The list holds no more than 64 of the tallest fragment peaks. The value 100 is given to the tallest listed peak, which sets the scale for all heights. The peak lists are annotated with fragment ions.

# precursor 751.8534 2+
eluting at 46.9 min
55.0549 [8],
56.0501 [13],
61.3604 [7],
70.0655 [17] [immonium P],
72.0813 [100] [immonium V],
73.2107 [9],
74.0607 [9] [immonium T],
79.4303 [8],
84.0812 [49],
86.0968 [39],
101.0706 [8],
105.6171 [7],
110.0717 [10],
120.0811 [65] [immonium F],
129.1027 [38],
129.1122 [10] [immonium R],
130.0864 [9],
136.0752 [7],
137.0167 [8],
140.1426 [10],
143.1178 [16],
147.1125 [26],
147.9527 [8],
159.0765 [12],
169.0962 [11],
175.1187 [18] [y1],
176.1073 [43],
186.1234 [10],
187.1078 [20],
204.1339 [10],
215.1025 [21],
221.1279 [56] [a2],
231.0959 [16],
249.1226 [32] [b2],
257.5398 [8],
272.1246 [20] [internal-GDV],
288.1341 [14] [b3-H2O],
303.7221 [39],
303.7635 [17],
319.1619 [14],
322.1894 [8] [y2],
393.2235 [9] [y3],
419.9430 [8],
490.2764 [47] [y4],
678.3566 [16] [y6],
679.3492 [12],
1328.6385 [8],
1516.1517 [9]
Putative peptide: FTGTGDVM[Oxidation]STPAFR
Est. probability: 0.90
Competing matches: nothing close
Modified residues: oxidation on M8
Monoisotopic mass: 1501.6871 Da
Error: +3.4 ppm
Protein match: Permease component (SalY) (R53137_KAKDMLNK_01160, A0ABM9MY30)
Residues: 370-383
Species: Fructobacillus tropaeoli
Stretches of unproven order: F1-T2, G3-M8, S9-T10

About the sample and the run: This one is from Fructobacillus tropaeoli. Sample conditions: strain: CRL 2034; material: cell-free extract; medium: MRSf; time: 24 h growth; extract: size-exclusion chromatography selenium peak fraction, trypsin digest. Proteins were digested with trypsin. Instrument and fragmentation method: Q Exactive HF, HCD.